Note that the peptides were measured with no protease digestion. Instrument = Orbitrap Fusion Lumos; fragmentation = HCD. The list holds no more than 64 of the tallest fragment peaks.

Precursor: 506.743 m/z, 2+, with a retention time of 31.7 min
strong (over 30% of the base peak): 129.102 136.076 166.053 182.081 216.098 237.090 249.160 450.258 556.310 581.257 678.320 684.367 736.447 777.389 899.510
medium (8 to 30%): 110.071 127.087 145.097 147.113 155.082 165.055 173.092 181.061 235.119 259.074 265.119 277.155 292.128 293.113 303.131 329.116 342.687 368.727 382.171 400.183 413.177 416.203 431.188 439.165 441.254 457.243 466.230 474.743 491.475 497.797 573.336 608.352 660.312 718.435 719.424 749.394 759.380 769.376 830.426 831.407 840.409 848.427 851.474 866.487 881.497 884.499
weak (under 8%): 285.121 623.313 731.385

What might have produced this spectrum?
KQAEVQM[+15.9949]Y
Confidence in the match: 99%

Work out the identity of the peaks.
136.076 (imm Y), 182.081 (y1), 684.367 (b6), 556.310 (b5), 329.116 (y2), 474.743 (precursor-CH4SO^2), 265.119 (y2-CH4SO), 831.407 (b7), 457.243 (b4), 342.687 (b6^2), 439.165 (y3-H2O), 416.203 (b7^2)

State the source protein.
Procollagen galactosyltransferase 1 (COLGALT1, Q8NBJ5), residues 274 to 281.

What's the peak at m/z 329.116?
m/z 329.116, ion y2, the last 2 residues (MY), charge 1+.

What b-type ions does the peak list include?
b4, b5, b6 and b7.